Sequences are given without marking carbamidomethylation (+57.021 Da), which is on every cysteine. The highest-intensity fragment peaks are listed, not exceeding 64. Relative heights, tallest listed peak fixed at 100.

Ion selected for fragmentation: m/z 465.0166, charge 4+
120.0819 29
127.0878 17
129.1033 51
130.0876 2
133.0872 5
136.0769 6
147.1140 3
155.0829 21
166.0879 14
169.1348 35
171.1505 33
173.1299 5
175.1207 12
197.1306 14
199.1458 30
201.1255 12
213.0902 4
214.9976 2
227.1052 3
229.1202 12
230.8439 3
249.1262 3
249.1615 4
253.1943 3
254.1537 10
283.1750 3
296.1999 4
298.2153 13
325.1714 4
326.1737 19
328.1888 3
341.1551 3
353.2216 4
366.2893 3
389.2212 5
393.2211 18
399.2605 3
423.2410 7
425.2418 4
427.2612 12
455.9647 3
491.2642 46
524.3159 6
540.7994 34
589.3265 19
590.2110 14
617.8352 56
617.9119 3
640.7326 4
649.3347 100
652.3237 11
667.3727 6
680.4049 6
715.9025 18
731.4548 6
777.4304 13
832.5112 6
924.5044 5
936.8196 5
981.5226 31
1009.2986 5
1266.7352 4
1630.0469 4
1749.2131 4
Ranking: {"VVVEPVGPVGFKPETFR": "99%"}
Formula: C88H137N21O23
Precursor mass error: +9.5 ppm
Share of listed intensity explained: 78%
Protein: Large ribosomal subunit protein mL37 (MRPL37, Q9BZE1)
Residues: 396-412
Organism: Homo sapiens
Residues the ladder does not order: P13-E14, T15-F16
Ion assignments:
  175.12 y1 +R
  423.24 y3 +TF
  649.33 y5 +PE
  325.17 y5 2+
  777.43 y6 +K
  389.22 y6 2+
  924.50 y7 +F
  981.52 y8 +G
  491.26 y8 2+
  540.80 y9 2+ +V
  589.33 y10 2+ +P
  393.22 y10 3+
  617.84 y11 2+ +G
  667.37 y12 2+ +V
  715.90 y13 2+ +P
  199.15 b2 +VV
  298.22 b3 +V
  427.26 b4 +E
  524.32 b5 +P
  680.40 b7 +VG
  171.15 a2
  399.26 a4
  127.09 internal GP-CO
  155.08 internal GP
  169.13 internal PV-CO
  197.13 internal PV
  201.13 internal VE-CO
  227.11 internal EP
  229.12 internal VE
  249.13 internal TF
  254.15 internal PVG
  326.17 internal VEP
  328.19 internal VVE
  353.22 internal VGPV
  425.24 internal VVEP
  120.08 imm F

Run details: Species: Homo sapiens. The digestion used trypsin. Fragmentation method: HCD.